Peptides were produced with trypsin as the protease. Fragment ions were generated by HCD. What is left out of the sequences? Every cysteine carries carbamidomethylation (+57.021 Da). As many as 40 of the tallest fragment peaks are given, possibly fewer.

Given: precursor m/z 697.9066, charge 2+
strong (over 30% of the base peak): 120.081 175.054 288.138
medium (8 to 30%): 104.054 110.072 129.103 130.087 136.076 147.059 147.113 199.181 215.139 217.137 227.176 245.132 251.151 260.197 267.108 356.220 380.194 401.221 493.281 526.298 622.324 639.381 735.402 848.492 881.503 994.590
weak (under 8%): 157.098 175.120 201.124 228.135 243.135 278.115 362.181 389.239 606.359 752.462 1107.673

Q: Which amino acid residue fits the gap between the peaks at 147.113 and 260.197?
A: A gap of 113.084 fits leucine or isoleucine (L/I), residue mass 113.084.

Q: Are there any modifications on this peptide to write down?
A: Modified: yes (carbamylation on the N-terminus).

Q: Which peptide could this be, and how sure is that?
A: (carb)-MLLLEILHEIK
Confidence: 99%
Not ruled out: none

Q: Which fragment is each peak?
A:
  147.113 y1 +K
  260.197 y2 +I
  389.239 y3 +E
  526.298 y4 +H
  639.381 y5 +L
  752.462 y6 +I
  881.503 y7 +E
  994.590 y8 +L
  1107.673 y9 +L
  175.054 b1 +(carb)-M
  288.138 b2 +L
  401.221 b3 +L
  129.103 y1-H2O
  130.087 y1-NH3
  147.059 a1
  199.181 int. LL-CO
  215.139 int. LE-CO
  227.176 int. LL
  243.135 int. LE
  251.151 int. LH
  267.108 int. HE
  356.220 int. LLE
  362.181 int. LHE-H2O
  380.194 int. LHE
  104.054 immonium M
  110.072 immonium H

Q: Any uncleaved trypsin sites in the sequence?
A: Count: 0.

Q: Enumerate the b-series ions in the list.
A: b1, b2 and b3.

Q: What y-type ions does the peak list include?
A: y1, y2, y3, y4, y5, y6, y7, y8 and y9.